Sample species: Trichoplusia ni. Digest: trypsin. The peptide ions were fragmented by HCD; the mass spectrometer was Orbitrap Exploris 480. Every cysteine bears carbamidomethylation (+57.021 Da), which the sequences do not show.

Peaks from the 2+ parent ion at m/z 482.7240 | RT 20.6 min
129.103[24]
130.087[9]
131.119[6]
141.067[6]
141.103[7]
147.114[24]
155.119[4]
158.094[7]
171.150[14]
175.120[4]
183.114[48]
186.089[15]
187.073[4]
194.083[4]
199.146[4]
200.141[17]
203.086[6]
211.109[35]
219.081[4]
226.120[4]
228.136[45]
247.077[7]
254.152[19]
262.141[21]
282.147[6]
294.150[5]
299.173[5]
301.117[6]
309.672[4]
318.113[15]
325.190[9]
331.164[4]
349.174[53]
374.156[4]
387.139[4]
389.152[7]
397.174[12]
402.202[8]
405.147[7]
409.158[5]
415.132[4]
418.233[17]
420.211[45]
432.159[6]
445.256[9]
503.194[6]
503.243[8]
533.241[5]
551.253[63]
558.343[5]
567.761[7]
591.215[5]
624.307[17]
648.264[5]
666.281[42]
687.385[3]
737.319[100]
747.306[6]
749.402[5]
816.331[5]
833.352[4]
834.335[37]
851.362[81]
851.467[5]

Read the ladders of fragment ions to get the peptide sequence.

The precursor's neutral mass is 963.433 Da, given m/z 482.7240 and charge 2+.

The y series goes from the C-terminus, and its starting value is water plus a proton (19.018):
y1 147.114: +128.096 = K
y2 262.141: +115.027 = D
y3 349.174: +87.033 = S
y4 420.211: +71.037 = A
y5 551.253: +131.042 = M
y6 666.281: +115.028 = D
y7 737.319: +71.038 = A
y8 851.362: +114.043 = N
Gap from the last y ion to MH+: 113.08 = L/I

b ladder from the N-terminus, baseline proton = 1.007:
b2 228.136: +227.129 = a gap that may be A + R, or L/I + N, or Q + V (this step gives no order)
b3 299.173: +71.037 = A

We match the spectrum to LNADMASDK, calculated mass 963.433 Da. Note that the steps do not separate L from I.

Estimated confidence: 99%
Labelled peaks:
* 129.10 = y_1-H2O
* 130.09 = y_1-NH3
* 147.11 = y_1
* 158.09 = NA-CO internal
* 186.09 = NA internal
* 187.07 = AD internal
* 200.14 = a_2
* 203.09 = MA internal
* 211.11 = b_2-NH3
* 219.08 = DM-CO internal
* 228.14 = b_2
* 247.08 = DM internal
* 262.14 = y_2
* 282.15 = b_3-NH3
* 299.17 = b_3
* 301.12 = NAD internal
* 318.11 = ADM internal
* 331.16 = y_3-H2O
* 349.17 = y_3
* 389.15 = ADMA internal
* 397.17 = b_4-NH3
* 402.20 = y_4-H2O
* 405.15 = DMAS internal
* 420.21 = y_4
* 432.16 = NADM internal
* 533.24 = y_5-H2O
* 551.25 = y_5
* 648.26 = y_6-H2O
* 666.28 = y_6
* 737.32 = y_7
* 833.35 = y_8-H2O
* 834.34 = y_8-NH3
* 851.36 = y_8